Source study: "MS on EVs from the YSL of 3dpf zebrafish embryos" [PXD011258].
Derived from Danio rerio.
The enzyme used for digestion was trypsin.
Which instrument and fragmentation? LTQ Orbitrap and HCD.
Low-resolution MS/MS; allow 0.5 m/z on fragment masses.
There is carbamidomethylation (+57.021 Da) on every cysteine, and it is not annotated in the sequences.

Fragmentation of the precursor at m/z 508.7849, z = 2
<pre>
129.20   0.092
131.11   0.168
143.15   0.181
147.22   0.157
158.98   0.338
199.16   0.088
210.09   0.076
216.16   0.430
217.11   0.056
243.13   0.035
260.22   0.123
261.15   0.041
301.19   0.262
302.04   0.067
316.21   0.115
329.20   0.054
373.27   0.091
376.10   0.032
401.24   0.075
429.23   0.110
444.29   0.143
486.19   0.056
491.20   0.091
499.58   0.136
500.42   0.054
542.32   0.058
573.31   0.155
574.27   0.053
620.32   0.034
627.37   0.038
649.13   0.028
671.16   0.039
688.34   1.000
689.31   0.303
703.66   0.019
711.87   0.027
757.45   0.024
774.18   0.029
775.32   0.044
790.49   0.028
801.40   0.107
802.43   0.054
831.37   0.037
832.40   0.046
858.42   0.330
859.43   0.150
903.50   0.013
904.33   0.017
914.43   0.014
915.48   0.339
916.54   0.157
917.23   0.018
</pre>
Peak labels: {"y(1)": 147.22, "y(2)": 260.22, "y(3)": 373.27, "y(4)": 444.29, "y(5)": 573.31, "y(6)": 688.34, "y(7)": 801.40, "y(7)^2+": 401.24, "y(8)": 858.42, "y(9)": 915.48, "b(2)": 158.98, "b(3)": 216.16, "b(4)": 329.20, "b(8)": 757.45, "y(2)-17": 243.13, "b(7)-17": 627.37, "a(2)": 131.11, "a(4)": 301.19, "prec-18^2+": 499.58, "y(5) 13C": 574.27, "y(6) 13C": 689.31, "y(7) 13C": 802.43, "y(8) 13C": 859.43, "y(9) 13C": 916.54}
Candidates:
1) TGGIN[Deamidated]EALLK: 90%
Modifications: deamidation on N5 | Precursor error: +0.3 ppm | Bond coverage: 9 of 9 | Order not fixed by the main ion series: none